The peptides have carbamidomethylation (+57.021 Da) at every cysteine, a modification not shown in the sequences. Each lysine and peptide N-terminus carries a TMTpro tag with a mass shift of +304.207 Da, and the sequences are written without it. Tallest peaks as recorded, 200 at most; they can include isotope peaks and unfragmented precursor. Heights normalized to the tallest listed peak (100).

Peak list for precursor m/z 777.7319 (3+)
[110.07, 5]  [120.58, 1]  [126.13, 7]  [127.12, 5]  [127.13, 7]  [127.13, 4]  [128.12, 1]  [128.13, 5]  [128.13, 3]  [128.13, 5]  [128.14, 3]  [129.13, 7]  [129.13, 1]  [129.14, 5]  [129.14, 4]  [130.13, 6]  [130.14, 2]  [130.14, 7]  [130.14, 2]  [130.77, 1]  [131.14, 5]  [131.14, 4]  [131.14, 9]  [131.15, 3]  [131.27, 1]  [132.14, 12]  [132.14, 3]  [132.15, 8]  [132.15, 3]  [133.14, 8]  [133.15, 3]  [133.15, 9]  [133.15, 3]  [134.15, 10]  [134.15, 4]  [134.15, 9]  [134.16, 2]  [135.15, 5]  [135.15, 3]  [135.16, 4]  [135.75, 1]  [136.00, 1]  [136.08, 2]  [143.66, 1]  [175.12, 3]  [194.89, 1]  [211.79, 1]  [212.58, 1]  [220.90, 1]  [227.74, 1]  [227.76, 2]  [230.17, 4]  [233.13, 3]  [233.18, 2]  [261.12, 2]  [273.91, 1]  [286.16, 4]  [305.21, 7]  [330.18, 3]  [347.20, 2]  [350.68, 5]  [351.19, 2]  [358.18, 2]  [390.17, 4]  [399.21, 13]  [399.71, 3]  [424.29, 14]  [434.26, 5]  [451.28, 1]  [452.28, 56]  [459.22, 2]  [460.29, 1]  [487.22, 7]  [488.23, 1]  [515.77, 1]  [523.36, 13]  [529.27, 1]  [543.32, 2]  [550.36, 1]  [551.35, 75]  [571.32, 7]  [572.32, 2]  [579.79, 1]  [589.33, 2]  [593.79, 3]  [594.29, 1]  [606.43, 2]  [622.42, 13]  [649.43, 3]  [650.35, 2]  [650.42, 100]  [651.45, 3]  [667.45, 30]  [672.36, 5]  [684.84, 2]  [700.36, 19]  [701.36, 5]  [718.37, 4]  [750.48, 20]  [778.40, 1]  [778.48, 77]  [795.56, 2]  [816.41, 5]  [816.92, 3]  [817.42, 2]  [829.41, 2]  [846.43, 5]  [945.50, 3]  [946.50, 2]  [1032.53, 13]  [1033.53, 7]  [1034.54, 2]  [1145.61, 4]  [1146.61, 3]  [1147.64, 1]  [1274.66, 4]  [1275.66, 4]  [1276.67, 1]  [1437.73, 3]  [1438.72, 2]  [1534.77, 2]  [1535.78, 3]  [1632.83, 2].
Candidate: EHEPPYEISVQEEITAR - 0.99
Molecular formula: C96[13C]7H160N24[15N]2O35
Theoretical neutral mass: 2330.1715 Da
Error: +1.0 ppm
Bond coverage: 15 of 16
From protein: 4'-phosphopantetheine phosphatase (PANK4, Q9NVE7)
Residues: 74-90
Species: Homo sapiens
Neutral mass: 2330.174 Da
Order not fixed by the main ion series: T15-A16
Fragment annotation: Imm-H = 110.07, reporter ion = 126.13, reporter ion = 127.12, reporter ion = 127.13, reporter ion = 127.13, reporter ion = 128.13, reporter ion = 128.13, reporter ion = 128.13, reporter ion = 128.14, reporter ion = 129.13, reporter ion = 129.13, reporter ion = 129.14, reporter ion = 129.14, reporter ion = 130.13, reporter ion = 130.14, reporter ion = 130.14, reporter ion = 130.14, reporter ion = 131.14, reporter ion = 131.14, reporter ion = 131.14, reporter ion = 131.15, reporter ion = 132.14, reporter ion = 132.14, reporter ion = 132.15, reporter ion = 132.15, reporter ion = 133.14, reporter ion = 133.15, reporter ion = 133.15, reporter ion = 133.15, reporter ion = 134.15, reporter ion = 134.15, reporter ion = 134.15, reporter ion = 134.16, reporter ion = 135.15, reporter ion = 135.15, reporter ion = 135.16, Imm-Y = 136.08, y1 = 175.12, b2++ = 286.16, intact tag = 305.21, y3-NH3 = 330.18, y3 = 347.20, b3++ = 350.68, b3++ isotope = 351.19, internal-PPY = 358.18, internal-PYE = 390.17, b4++ = 399.21, b4++ isotope = 399.71, b1 = 434.26, y4 = 460.29, internal-EPPY = 487.22, internal-EPPY isotope = 488.23, b6++ = 529.27, a2 = 543.32, b2 = 571.32, b2 isotope = 572.32, y5 = 589.33, b7++ = 593.79, b7++ isotope = 594.29, a3 = 672.36, b9-H2O++ = 684.84, b3 = 700.36, b3 isotope = 701.36, y6 = 718.37, y14++ = 816.41, y14++ isotope = 816.92, y14++ 2nd isotope = 817.42, y7-NH3 = 829.41, y7 = 846.43, y8 = 945.50, y8 isotope = 946.50, y9 = 1032.53, y9 isotope = 1033.53, y9 2nd isotope = 1034.54, y10 = 1145.61, y10 isotope = 1146.61, y11 = 1274.66, y11 isotope = 1275.66, y11 2nd isotope = 1276.67, y12 = 1437.73, y12 isotope = 1438.72, y13 = 1534.77, y13 isotope = 1535.78

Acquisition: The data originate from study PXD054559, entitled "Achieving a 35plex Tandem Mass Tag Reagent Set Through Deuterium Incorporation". Source organism: Homo sapiens. Experimental condition: material: cells. Enzyme used for proteolysis: trypsin. Spectra were acquired by HCD fragmentation.